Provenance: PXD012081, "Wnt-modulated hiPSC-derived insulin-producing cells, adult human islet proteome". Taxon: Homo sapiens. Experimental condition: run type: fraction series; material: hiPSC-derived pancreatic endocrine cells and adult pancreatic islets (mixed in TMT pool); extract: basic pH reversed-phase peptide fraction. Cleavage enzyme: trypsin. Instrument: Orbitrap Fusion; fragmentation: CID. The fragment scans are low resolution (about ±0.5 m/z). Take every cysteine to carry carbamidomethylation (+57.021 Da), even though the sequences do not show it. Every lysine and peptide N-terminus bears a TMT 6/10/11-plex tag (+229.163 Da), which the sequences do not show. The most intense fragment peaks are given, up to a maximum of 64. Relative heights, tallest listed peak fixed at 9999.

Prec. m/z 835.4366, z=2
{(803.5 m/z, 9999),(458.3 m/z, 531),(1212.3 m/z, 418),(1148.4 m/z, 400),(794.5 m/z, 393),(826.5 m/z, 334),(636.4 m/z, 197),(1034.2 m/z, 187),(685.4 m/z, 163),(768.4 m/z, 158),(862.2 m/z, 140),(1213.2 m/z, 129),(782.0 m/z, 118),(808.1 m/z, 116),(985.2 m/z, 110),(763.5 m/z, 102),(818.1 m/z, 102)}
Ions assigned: b2 (458.3)
Peptide: LN[Deamidated]GGLGTSM[Oxidation]GCK, probability 60% or anything else, probability 40%
Observed mass: 1668.859 Da